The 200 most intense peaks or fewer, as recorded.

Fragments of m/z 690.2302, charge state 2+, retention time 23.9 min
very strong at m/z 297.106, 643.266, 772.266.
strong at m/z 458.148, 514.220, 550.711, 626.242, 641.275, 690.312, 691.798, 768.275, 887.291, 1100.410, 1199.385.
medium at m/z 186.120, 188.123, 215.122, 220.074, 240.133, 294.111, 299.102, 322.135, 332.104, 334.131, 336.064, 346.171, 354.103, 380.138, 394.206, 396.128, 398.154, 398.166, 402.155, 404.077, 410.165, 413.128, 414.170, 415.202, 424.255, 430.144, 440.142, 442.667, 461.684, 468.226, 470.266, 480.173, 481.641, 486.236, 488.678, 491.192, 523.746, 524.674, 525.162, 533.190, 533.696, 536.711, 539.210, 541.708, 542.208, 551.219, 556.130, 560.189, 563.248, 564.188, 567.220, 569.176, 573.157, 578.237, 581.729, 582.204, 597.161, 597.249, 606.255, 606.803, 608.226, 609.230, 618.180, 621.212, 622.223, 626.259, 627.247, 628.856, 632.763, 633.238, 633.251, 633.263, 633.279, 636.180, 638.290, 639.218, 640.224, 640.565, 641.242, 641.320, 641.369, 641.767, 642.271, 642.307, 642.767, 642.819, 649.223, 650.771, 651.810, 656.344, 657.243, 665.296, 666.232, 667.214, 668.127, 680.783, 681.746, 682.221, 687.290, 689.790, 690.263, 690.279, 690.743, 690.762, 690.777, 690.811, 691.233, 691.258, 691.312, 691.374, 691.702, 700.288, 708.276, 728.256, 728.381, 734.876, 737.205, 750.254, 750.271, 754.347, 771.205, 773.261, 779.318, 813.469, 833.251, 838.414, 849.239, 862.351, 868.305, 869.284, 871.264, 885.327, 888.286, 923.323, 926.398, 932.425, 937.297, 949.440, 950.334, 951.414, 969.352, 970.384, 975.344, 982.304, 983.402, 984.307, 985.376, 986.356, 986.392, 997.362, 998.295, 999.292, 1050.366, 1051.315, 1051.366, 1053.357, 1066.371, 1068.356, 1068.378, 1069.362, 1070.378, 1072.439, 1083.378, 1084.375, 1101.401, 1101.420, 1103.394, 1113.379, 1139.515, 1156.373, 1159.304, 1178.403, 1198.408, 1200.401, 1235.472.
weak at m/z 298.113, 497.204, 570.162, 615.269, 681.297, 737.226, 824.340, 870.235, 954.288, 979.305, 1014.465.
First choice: NVDNAEGS(ph)DTDY (95%)
Calculated monoisotopic mass: 1378.4562 Da | Share of listed intensity explained: 20% | Cleavages seen: 8 of 11 | Neutral mass: 1378.446 Da
Assigned peaks: y(2) 297.106 | y(3) 398.154 | y(6) 737.205 | y(8) 937.297 | y(9) 1051.315 | b(5) 514.220 | b(6) 643.266 | b(7) 700.288 | b(9) 982.304 | b(10) 1083.378 | b(11) 1198.408 | y(3)-H2O 380.138 | y(5)-H3PO4 582.204 | y(6)-H3PO4 639.218 | y(7)-H3PO4 768.275 | y(10)-H3PO4 1068.378 | b(5)-NH3 497.204 | b(6)-NH3 626.242 | b(10)-H3PO4 985.376 | b(11)-H3PO4 1100.410 | a(2) 186.120 | a(6) 615.269 | precursor-H3PO4++ 641.242 | y(2) iso1 298.113 | b(6)-NH3 iso1 627.247 | b(11)-H3PO4 iso1 1101.420

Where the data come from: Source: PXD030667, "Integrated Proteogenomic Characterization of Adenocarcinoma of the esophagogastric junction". The sample was sourced from Homo sapiens. Tissue ground in liquid nitrogen, Triton X-100 lysis, TCA precipitation, trypsin digestion; IMAC phosphopeptide enrichment for phosphoproteome; nanoElute nanoLC on 25 cm C18 column, timsTOF Pro in PASEF mode. Peptides were produced with trypsin as the protease.